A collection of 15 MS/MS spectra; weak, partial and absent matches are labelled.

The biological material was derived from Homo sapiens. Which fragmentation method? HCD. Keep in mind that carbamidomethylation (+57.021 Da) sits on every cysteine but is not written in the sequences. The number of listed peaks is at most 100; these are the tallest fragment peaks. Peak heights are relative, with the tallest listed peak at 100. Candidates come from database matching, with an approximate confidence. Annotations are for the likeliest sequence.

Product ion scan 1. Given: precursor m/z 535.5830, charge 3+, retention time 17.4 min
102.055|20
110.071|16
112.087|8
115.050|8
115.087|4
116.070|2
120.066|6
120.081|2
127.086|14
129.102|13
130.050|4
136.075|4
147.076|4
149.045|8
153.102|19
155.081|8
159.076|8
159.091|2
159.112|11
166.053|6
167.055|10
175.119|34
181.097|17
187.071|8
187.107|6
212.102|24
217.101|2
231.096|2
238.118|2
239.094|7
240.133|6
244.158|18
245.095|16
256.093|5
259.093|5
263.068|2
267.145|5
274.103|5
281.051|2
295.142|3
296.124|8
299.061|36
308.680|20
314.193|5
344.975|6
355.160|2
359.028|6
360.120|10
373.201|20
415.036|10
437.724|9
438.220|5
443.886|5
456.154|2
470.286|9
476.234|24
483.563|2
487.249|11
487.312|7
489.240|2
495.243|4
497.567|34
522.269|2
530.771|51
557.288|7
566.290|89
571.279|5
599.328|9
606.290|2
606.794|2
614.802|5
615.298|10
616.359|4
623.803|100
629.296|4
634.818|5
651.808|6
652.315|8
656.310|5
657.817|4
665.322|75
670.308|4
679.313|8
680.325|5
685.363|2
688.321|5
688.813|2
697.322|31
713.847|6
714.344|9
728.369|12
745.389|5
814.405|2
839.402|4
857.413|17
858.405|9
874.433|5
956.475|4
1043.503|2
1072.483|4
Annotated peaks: y11^2+ = 623.803, y10^2+ = 566.290, y12-CH4SO^2+ = 665.322, y9^2+ = 530.771, y1 = 175.119, y13^3+ = 497.567, y12^2+ = 697.322, b3 = 212.102, E immonium = 102.055, y6^2+ = 373.201, y5^2+ = 308.680, y4^2+ = 244.158, y7-NH3 = 857.413, int. PM[Oxidation] = 245.095, int. GP-CO = 127.086, y6-NH3 = 728.369, int. SV-CO = 159.112, int. PM[Oxidation]D = 360.120, y5-NH3 = 599.328, y7^2+ = 437.724, y4-NH3 = 470.286, R-NH3 immonium = 112.087, b2 = 115.050, int. DA = 187.071, int. GP = 155.081, int. AS = 159.076, y4 = 487.312, y10-H2O^2+ = 557.288, int. SV = 187.107, y11-H2O^2+ = 614.802, y7 = 874.433, y12-H2O^2+ = 688.321, int. DAS-H2O = 256.093, y2-NH3 = 314.193, y6 = 745.389, int. EE = 259.093, int. DAS = 274.103, y8-NH3 = 956.475, int. PM[Oxidation]-CO = 217.101, y9-NH3 = 1043.503, b5-H2O = 456.154, int. M[Oxidation]D = 263.068, y12-NH3^2+ = 688.813, int. EE-CO = 231.096
Proposed sequence: GGPM[Oxidation]DASVEEEGVRR, probability 99%
Modifications: oxidation on M4; Precursor error: +0.7 ppm; Bond coverage: 10 of 14; From protein: Cystatin-C (CST3, P01034); Order taken from the database: S7-V8, G12-R14

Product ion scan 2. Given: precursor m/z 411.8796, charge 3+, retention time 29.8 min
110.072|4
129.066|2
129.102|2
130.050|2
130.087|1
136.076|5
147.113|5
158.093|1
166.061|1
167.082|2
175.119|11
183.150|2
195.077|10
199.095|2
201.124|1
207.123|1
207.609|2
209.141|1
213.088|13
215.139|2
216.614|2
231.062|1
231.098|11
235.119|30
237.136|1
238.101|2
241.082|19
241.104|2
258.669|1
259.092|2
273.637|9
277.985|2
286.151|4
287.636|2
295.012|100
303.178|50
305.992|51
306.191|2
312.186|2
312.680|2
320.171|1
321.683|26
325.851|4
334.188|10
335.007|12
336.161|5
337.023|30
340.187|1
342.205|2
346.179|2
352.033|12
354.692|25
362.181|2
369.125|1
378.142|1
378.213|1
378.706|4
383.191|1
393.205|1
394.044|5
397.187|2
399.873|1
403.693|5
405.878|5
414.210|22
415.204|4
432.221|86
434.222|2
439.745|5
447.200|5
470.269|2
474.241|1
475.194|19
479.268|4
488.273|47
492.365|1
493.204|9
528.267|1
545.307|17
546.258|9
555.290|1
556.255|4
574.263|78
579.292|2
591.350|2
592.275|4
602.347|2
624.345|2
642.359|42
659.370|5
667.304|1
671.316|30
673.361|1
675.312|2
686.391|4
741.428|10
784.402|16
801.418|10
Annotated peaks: y3 = 432.221, b5-H2O = 574.263, y2 = 303.178, y8^2+ = 488.273, y5 = 642.359, int. PH = 235.119, b6-H2O = 671.316, y5^2+ = 321.683, y3-H2O = 414.210, b2-H2O = 241.082, b4-H2O = 475.194, y4 = 545.307, b7-H2O = 784.402, y1 = 175.119, a2 = 231.098, y6 = 741.428, int. PHV = 334.188, b4 = 493.204, b6-H2O^2+ = 336.161, precursor-H2O^3+ = 405.878, y7^2+ = 439.745, b5 = 592.275, y2-NH3 = 286.151, H immonium = 110.072, y8^3+ = 325.851, y8-H2O^2+ = 479.268, y3-H2O^2+ = 207.609, b5-H2O^2+ = 287.636, b2 = 259.092, b4-H2O^2+ = 238.101, y5-H2O^2+ = 312.680, y5-H2O = 624.345, y3^2+ = 216.614, int. HV-CO = 209.141, int. HV = 237.136, y1-NH3 = 158.093, int. PH-CO = 207.123, int. PLE = 340.187
Proposed sequence: EEPHVPLEQR, probability 99%
Modifications: none; Precursor error: +1.6 ppm; Bond coverage: 8 of 9; From protein: 5'(3')-deoxyribonucleotidase, cytosolic type (NT5C, Q8TCD5); Order taken from the database: none

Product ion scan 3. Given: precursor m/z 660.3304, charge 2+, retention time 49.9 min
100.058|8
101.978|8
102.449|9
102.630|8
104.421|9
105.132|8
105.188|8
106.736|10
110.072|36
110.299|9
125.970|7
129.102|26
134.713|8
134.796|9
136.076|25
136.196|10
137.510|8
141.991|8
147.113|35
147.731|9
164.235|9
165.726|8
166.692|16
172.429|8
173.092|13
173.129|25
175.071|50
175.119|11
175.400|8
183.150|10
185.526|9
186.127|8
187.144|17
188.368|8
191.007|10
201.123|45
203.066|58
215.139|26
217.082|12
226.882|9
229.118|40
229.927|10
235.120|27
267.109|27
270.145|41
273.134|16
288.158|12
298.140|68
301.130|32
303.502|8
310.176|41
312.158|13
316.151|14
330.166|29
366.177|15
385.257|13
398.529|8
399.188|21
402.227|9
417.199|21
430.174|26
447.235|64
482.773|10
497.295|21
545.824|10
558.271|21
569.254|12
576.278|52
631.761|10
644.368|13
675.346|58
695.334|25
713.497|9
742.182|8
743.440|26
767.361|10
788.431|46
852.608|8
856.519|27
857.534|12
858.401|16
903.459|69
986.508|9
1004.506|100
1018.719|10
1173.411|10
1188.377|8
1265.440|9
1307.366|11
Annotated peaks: y8 = 1004.506, y7 = 903.459, b3-H2O = 298.140, y3 = 447.235, y5 = 675.346, b2 = 203.066, y4 = 576.278, a2 = 175.071, y6 = 788.431, int. SL = 201.123, y2 = 310.176, int. DL = 229.118, H immonium = 110.072, y1 = 147.113, int. HY = 301.130, int. LTD = 330.166, int. EH = 267.109, int. LT = 215.139, int. EHY = 430.174, y1-H2O = 129.102, int. SL-CO = 173.129, Y immonium = 136.076, b4 = 417.199, y4-H2O = 558.271, b4-H2O = 399.188, int. LT-CO = 187.144, int. HY-CO = 273.134, int. VEH = 366.177, b3 = 316.151, int. LTD-H2O = 312.158, a3 = 288.158, int. TD = 217.082
Proposed sequence: DSLTDLVEHYK, probability 99%
Modifications: none; Precursor error: +4.4 ppm; Bond coverage: 9 of 10; From protein: Tyrosine-protein phosphatase non-receptor type 11 (PTPN11, Q06124); Order taken from the database: D1-S2

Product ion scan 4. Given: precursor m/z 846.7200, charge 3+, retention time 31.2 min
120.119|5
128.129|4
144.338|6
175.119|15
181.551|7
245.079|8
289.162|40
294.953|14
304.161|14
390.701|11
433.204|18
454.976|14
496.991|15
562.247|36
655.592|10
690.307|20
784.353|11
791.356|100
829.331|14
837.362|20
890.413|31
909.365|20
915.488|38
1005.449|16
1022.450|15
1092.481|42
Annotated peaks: y6 = 791.356, y9 = 1092.481, b9 = 915.488, y4 = 562.247, y7 = 890.413, y5 = 690.307, y3 = 433.204, y8 = 1005.449, y1 = 175.119, y2 = 304.161, int. DE = 245.079
Proposed sequence: KLNQSGTSVGTDEESDVTQEEER, probability 90%
Modifications: none; Precursor error: +0.7 ppm; Bond coverage: 10 of 22; Order taken from the database: K1-V9, G10-E14

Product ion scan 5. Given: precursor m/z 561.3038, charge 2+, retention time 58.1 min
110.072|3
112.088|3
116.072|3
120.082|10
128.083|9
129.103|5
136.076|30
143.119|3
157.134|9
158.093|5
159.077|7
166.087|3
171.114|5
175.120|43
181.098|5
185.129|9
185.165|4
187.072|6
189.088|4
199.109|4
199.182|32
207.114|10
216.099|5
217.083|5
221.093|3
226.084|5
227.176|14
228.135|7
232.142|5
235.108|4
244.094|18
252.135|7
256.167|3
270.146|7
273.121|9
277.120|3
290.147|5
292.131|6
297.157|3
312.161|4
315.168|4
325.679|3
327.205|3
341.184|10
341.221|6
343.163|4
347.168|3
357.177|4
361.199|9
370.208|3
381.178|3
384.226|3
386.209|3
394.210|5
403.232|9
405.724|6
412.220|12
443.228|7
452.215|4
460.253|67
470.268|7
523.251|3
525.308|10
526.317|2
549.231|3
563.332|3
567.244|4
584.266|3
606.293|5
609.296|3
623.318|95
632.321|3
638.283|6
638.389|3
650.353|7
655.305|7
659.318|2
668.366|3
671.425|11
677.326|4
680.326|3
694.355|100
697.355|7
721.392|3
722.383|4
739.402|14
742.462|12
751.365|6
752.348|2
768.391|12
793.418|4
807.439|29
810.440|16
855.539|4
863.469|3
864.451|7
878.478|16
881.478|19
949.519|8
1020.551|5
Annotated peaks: y6 = 694.355, y5 = 623.318, y4 = 460.253, y1 = 175.120, Y immonium = 136.076, y7 = 807.439, y8 = 878.478, int. AY-CO = 207.114, int. AI-CO = 157.134, y3 = 403.232, y2-NH3 = 273.121, int. AI = 185.129, y9 = 949.519, y4-NH3 = 443.228, int. AYG = 292.131, y10 = 1020.551, y1-NH3 = 158.093, y2 = 290.147, y5-NH3 = 606.293, int. GL = 171.114, b4 = 315.168, y5^2+ = 312.161, y6-NH3 = 677.326, int. AY = 235.108, int. YG = 221.093, int. AAAI = 327.205, int. GL-CO = 143.119, y3-NH3 = 386.209, int. AAI = 256.167, R-NH3 immonium = 112.088, b4-H2O = 297.157
Proposed sequence: TAAAIAYGLDR, probability 99%
Modifications: none; Precursor error: +4.8 ppm; Bond coverage: 10 of 10; Order taken from the database: none

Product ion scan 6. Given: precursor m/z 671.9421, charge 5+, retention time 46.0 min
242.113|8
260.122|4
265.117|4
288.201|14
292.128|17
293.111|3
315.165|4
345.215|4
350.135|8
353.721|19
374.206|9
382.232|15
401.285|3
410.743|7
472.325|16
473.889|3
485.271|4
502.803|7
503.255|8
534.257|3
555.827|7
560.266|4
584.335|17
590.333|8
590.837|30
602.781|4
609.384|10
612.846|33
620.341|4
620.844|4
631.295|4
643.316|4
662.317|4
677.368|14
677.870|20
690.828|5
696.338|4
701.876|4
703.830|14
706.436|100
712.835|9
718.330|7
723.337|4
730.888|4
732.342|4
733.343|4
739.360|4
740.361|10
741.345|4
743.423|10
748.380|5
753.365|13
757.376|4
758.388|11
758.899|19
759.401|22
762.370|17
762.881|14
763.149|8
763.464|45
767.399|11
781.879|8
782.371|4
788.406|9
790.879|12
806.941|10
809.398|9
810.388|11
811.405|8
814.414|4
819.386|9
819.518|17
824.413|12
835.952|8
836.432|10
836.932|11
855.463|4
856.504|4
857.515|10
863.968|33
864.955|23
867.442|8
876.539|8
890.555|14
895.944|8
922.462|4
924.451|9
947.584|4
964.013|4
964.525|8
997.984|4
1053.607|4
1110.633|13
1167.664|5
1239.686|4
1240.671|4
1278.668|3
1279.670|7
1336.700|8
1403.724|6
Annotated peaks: y6 = 706.436, y6^2+ = 353.721, y7 = 819.518, int. GYA = 292.128, y4 = 472.325, b14^2+ = 703.830, y8 = 890.555, y2 = 288.201, y10 = 1110.633, b7-NH3 = 758.388, y5 = 609.384, y14^2+ = 806.941, int. PIY = 374.206, int. YEG = 350.135, int. TTG-H2O = 242.113, y10^2+ = 555.827, y11^2+ M+1 = 620.844, y12^2+ = 701.876, int. TTG = 260.122, y9 = 1053.607, y11 = 1239.686, int. PIYEG = 560.266, int. PIYEGY = 723.337, y11^2+ = 620.341, y3 = 401.285
Proposed sequence: RTTGIVM[Oxidation]DSGDGVTHTVPIYEGYALPHAILR, probability 90%
Modifications: oxidation on M7; Precursor error: -8.6 ppm; Bond coverage: 13 of 30; Order taken from the database: R1-T14, H15-V17, P18-I19, L30-R31

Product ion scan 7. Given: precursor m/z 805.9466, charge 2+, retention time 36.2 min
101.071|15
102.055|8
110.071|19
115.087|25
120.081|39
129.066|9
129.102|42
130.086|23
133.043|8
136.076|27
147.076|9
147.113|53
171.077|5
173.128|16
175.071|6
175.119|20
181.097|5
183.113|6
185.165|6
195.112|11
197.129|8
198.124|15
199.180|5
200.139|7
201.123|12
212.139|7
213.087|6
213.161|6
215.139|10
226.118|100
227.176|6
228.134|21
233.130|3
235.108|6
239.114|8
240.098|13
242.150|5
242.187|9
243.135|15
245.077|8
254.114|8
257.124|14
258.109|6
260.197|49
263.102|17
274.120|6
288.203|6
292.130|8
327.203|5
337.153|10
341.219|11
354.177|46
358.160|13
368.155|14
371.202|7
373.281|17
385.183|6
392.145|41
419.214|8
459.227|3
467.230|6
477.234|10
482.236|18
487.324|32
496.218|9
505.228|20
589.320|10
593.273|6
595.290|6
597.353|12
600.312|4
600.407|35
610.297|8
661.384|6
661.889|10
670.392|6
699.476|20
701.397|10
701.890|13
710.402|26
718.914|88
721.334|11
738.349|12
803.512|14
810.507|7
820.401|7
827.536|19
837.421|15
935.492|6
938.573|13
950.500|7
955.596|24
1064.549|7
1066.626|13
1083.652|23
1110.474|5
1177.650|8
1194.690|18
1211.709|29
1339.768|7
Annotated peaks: y12^2+ = 718.914, y1 = 147.113, y2 = 260.197, int. PQQ = 354.177, y1-H2O = 129.102, y5 = 600.407, y4 = 487.324, y10 = 1211.709, y12-NH3^2+ = 710.402, y8 = 955.596, y1-NH3 = 130.086, y9 = 1083.652, y6 = 699.476, y7 = 827.536, int. PQQQ = 482.236, y10-NH3 = 1194.690, y3 = 373.281, Q immonium = 101.071, y9-NH3 = 1066.626, y8-NH3 = 938.573, int. PQQQQQ = 738.349, int. QVL = 341.219, a2 = 147.076, y2-H2O = 242.187, int. PQQQQ = 610.297, b3-H2O = 254.114, y7-NH3 = 810.507, y11 = 1339.768, b2 = 175.071, y11^2+ = 670.392, int. QQQ = 385.183, int. VLN = 327.203
Proposed sequence: SSPQQQQQVLNILK, probability 99%
Modifications: none; Precursor error: -0.1 ppm; Bond coverage: 12 of 13; From protein: CREB-binding protein (CREBBP, Q92793); Order taken from the database: none

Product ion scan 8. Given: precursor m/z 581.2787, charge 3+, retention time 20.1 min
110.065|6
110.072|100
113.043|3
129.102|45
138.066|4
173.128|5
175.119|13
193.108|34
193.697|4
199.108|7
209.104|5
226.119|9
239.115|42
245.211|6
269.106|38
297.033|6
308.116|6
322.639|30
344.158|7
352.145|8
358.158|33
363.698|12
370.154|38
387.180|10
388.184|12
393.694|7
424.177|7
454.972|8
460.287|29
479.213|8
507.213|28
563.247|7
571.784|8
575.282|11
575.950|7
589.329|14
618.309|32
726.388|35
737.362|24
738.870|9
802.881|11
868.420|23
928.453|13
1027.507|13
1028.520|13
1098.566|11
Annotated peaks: H immonium = 110.072, int. TH = 239.115, b2 = 269.106, b3 = 370.154, y6 = 726.388, b6^2+ = 358.158, y11^2+ = 618.309, b5^2+ = 322.639, y4 = 460.287, b4 = 507.213, y13^2+ = 737.362, y5 = 589.329, y1 = 175.119, y9 = 1027.507, y8 = 928.453, y6^2+ = 363.698, y14^2+ = 802.881, b3-H2O = 352.145, int. HA = 209.104
Proposed sequence: HMTHHAVSDHEATLR, probability 99%
Modifications: none; Precursor error: +1.6 ppm; Bond coverage: 11 of 14; Order taken from the database: S8-D9, A12-L14

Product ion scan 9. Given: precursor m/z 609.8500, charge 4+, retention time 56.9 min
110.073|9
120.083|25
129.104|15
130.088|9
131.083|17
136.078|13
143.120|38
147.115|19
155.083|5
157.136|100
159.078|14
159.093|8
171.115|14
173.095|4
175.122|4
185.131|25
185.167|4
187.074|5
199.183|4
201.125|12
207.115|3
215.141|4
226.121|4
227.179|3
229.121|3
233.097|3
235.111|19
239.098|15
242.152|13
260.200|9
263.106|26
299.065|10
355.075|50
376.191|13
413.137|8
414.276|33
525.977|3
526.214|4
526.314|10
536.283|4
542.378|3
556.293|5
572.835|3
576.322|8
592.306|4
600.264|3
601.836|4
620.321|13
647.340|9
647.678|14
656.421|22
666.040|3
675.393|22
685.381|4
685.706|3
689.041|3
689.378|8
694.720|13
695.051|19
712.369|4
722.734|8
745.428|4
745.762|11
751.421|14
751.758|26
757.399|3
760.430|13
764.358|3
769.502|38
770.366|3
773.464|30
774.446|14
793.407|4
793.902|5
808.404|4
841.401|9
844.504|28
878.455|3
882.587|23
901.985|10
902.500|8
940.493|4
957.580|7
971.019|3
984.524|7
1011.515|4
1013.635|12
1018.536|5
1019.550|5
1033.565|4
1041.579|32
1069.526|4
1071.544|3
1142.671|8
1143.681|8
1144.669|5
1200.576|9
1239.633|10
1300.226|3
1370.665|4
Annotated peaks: none made
Proposed sequence: unidentified

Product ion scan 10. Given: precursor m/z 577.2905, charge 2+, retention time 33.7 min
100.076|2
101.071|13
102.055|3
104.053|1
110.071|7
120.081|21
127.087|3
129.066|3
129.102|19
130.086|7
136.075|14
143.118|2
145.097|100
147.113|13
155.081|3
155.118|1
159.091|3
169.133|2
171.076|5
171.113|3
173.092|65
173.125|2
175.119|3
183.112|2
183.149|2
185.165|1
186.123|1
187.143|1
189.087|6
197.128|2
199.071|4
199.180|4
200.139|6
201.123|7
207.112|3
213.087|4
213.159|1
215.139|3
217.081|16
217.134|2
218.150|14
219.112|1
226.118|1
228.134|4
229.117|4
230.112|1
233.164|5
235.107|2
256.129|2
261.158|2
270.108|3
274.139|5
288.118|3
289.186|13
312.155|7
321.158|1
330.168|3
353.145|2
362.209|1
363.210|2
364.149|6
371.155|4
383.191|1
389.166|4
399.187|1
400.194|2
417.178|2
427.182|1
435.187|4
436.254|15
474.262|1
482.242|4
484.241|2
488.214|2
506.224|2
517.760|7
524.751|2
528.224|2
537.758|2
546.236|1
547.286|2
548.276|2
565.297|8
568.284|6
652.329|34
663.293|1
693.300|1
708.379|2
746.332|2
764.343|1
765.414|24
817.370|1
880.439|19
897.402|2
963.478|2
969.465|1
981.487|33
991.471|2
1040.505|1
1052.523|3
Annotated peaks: a2 = 145.097, b2 = 173.092, y6 = 652.329, y9 = 981.487, y7 = 765.414, F immonium = 120.081, y8 = 880.439, y1-H2O = 129.102, int. TD = 217.081, y4 = 436.254, y2 = 218.150, y1 = 147.113, y3 = 289.186, y5 = 565.297, y2-NH3 = 201.123, y1-NH3 = 130.086, y10-H2O^2+ = 517.760, int. TDL-H2O = 312.155, y2-H2O = 200.139, precursor-H2O^2+ = 568.284, int. TD-CO = 189.087, int. SEF = 364.149, b3 = 274.139, int. DL = 229.117, y9-H2O^2+ = 482.242, int. TD-H2O = 199.071, int. SEFA = 435.187, b4-H2O = 371.155, b4 = 389.166, int. TDL = 330.168, E immonium = 102.055, int. ATD-H2O = 270.108, b2-H2O = 155.081, y10 = 1052.523, int. ATD = 288.118, y9-H2O = 963.478, b3-H2O = 256.129, b5-H2O = 484.241, y5-H2O = 547.286, y5-NH3 = 548.276, int. FA = 219.112
Proposed sequence: TATDLSEFAAK, probability 99%
Modifications: none; Precursor error: +0.2 ppm; Bond coverage: 10 of 10; From protein: 3-ketoacyl-CoA thiolase, mitochondrial (ACAA2, P42765); Order taken from the database: none

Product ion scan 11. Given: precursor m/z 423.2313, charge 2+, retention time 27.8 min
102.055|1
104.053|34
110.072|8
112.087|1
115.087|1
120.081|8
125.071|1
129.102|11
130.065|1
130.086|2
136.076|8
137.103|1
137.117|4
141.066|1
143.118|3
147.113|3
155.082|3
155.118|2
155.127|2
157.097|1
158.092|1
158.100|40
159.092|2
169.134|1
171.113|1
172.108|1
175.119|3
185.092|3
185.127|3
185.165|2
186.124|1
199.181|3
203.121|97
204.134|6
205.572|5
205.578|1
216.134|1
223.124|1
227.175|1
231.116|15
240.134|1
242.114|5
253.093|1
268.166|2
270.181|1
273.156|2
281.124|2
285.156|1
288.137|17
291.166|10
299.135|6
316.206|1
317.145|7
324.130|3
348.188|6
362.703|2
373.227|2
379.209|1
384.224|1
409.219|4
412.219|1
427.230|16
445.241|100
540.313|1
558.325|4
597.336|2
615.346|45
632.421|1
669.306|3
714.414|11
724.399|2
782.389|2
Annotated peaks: y5 = 445.241, a2 = 203.121, y7 = 615.346, M immonium = 104.053, b3 = 288.137, y5-H2O = 427.230, b2 = 231.116, y8 = 714.414, y1-H2O = 129.102, y3 = 291.166, int. PGSG = 299.135, y2 = 204.134, y4 = 348.188, int. PGS = 242.114, y6 = 558.325, y1 = 147.113, int. GL-CO = 143.118, int. PG = 155.082, y3-H2O = 273.156, y7-H2O = 597.336, y1-NH3 = 130.086, int. GLP = 268.166, int. VGL = 270.181, int. GL = 171.113, y5^2+ = 223.124, y2-H2O = 186.124, int. VG = 157.097, y6-H2O = 540.313
Proposed sequence: MVGLPGSGK, probability 99%
Modifications: none; Precursor error: +0.4 ppm; Bond coverage: 8 of 8; From protein: Heterogeneous nuclear ribonucleoprotein U-like protein 2 (HNRNPUL2, Q1KMD3); Order taken from the database: none

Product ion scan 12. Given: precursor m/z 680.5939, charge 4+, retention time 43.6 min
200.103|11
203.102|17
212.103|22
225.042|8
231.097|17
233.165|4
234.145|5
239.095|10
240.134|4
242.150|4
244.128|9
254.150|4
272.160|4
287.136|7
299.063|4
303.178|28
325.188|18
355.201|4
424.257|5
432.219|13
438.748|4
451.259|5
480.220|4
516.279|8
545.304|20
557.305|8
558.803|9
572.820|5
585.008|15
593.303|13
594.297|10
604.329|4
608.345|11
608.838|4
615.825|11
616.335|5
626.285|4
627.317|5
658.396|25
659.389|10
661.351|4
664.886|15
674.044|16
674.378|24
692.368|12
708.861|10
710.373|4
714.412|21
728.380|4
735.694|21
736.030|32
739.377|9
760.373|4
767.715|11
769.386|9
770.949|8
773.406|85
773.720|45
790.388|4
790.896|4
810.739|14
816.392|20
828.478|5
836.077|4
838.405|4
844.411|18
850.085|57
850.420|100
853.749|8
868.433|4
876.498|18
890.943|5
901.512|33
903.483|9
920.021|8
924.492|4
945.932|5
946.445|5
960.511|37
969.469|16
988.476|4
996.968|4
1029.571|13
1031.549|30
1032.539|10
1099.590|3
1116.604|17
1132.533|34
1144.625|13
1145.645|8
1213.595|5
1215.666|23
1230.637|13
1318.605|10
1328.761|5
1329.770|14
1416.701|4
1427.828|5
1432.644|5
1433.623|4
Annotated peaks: y21^3+ M+1 = 850.420, y6 = 773.406, y21^3+ = 850.085, y7 = 901.512, y18^3+ M+1 = 736.030, y2 = 303.178, y5 = 658.396, y18^3+ = 735.694, y4 = 545.304, y20^3+ = 816.392, y9 = 1116.604, y8 = 1029.571, y10 = 1230.637, y3 = 432.219, y10^2+ = 615.825, y11^2+ = 708.861, y9^2+ = 558.803, y10-NH3 = 1213.595, y7^2+ = 451.259, y12^2+ M+1 = 790.896, b7-NH3 = 710.373, b3 = 272.160, y12^2+ = 790.388, y11 = 1416.701, b7-H2O^2+ = 355.201, b3-H2O = 254.150, y9-NH3 = 1099.590
Proposed sequence: AVTELGRPDAEYWNSQKDLLEQR with an M+1 precursor, probability 90%
Modifications: none; Bond coverage: 14 of 22; Order taken from the database: A1-V2, E4-L5, G6-E11, Q22-R23

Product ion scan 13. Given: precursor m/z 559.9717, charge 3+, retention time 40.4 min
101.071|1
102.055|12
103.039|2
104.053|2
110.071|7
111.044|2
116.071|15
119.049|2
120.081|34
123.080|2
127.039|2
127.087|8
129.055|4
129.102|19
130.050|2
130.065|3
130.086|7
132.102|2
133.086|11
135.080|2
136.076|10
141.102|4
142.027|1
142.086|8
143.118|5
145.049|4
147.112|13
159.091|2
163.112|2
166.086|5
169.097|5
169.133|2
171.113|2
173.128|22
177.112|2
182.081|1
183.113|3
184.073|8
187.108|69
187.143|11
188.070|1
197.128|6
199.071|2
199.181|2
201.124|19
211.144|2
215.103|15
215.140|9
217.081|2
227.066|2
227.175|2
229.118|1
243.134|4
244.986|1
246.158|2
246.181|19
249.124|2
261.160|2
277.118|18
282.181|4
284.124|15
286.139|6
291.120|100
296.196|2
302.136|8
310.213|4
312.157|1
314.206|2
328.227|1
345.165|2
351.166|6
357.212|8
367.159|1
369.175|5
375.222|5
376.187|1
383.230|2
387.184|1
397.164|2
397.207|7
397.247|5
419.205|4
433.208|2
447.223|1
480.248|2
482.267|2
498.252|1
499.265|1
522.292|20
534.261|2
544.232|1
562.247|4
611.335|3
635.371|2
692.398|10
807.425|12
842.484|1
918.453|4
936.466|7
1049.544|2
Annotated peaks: a2 = 187.108, F immonium = 120.081, y4 = 522.292, y1-H2O = 129.102, y2 = 246.181, b3-H2O = 284.124, b2 = 215.103, y1 = 147.112, E immonium = 102.055, y7 = 807.425, y6 = 692.398, y3-H2O = 357.212, b3 = 302.136, y8 = 936.466, b4-H2O = 397.207, y1-NH3 = 130.086, int. DGI = 286.139, y3 = 375.222, y8-H2O = 918.453, b6-H2O = 611.335, int. SIL-H2O = 296.196, y9 = 1049.544, int. SIL = 314.206, int. DGIF = 433.208, y5 = 635.371, int. GIFE = 447.223, int. FEV = 376.187
Proposed sequence: DVSILTIEDGIFEVK, probability 99%
Modifications: none; Precursor error: +3.6 ppm; Bond coverage: 11 of 14; Order taken from the database: D1-V2, I4-T6

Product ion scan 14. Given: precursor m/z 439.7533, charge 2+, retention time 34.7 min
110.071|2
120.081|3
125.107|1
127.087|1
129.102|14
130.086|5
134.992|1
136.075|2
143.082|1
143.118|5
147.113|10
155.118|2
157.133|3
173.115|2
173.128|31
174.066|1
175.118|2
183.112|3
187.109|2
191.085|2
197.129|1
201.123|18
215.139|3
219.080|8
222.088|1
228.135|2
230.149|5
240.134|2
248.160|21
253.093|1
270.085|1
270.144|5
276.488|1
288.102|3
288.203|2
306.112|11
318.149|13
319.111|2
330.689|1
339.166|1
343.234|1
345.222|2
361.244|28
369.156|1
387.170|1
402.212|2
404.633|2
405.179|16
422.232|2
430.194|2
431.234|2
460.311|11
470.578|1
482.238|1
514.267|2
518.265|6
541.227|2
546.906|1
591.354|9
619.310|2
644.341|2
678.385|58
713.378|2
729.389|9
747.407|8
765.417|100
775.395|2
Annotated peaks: y7 = 765.417, y6 = 678.385, a2 = 173.128, y3 = 361.244, y2 = 248.160, b2 = 201.123, int. SSMV = 405.179, y1-H2O = 129.102, int. SMV = 318.149, y4 = 460.311, int. SSM = 306.112, y1 = 147.113, y5 = 591.354, y7-H2O = 747.407, int. SM = 219.080, b5 = 518.265, b3-H2O = 270.144, y1-NH3 = 130.086, y2-H2O = 230.149, int. LT = 215.139, int. SSM-H2O = 288.102, b2-H2O = 183.112, int. SMVL = 431.234, int. SM-CO = 191.085, y3-H2O = 343.234, int. LT-H2O = 197.129, y6-H2O^2+ = 330.689
Proposed sequence: ISSMVLTK, probability 99%
Modifications: none; Precursor error: -2.5 ppm; Bond coverage: 7 of 7; Order taken from the database: none

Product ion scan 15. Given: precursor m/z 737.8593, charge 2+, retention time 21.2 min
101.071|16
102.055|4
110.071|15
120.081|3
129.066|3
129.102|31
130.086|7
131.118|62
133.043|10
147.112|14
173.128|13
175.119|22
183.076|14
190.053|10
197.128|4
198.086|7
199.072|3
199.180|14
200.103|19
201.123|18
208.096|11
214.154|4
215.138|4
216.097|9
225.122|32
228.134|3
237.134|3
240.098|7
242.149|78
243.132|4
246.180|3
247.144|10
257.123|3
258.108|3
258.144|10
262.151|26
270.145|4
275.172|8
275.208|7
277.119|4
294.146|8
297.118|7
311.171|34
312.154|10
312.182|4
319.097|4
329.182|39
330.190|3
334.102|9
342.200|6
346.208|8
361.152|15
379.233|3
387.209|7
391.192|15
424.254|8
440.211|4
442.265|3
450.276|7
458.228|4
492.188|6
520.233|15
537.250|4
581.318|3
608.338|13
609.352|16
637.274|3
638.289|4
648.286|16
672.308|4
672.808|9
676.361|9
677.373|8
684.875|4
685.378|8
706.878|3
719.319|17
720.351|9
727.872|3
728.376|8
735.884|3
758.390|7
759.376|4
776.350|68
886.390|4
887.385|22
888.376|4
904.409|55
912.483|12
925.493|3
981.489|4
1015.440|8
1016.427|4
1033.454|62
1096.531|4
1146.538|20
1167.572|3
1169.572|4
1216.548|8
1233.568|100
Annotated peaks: y11 = 1233.568, b2 = 242.149, y7 = 776.350, y9 = 1033.454, y8 = 904.409, b3 = 329.182, b3-H2O = 311.171, b2-NH3 = 225.122, y2 = 262.151, y1 = 175.119, y8-NH3 = 887.385, y10 = 1146.538, int. AQ = 200.103, int. SL = 201.123, y5 = 648.286, Q immonium = 101.071, y3 = 391.192, y4 = 520.233, int. SL-CO = 173.128, b3-NH3 = 312.154, int. QS = 216.097, y12-NH3^2+ = 672.808, y11-NH3 = 1216.548, y9-H2O = 1015.440, b4-H2O = 424.254, int. QS-H2O = 198.086, int. EQ-H2O = 240.098, int. LE = 243.132, E immonium = 102.055, int. LE-CO = 215.138, y8-H2O = 886.390, y12-H2O^2+ = 672.308, a2 = 214.154, y9-NH3 = 1016.427, int. EQ = 258.108, int. GA = 129.066, int. QGA = 257.123, b4 = 442.265
Proposed sequence: LQSLEQGAQEESR, probability 99%
Modifications: none; Precursor error: -1.3 ppm; Bond coverage: 10 of 12; From protein: Plectin (PLEC, Q15149); Order taken from the database: L1-Q2, G7-A8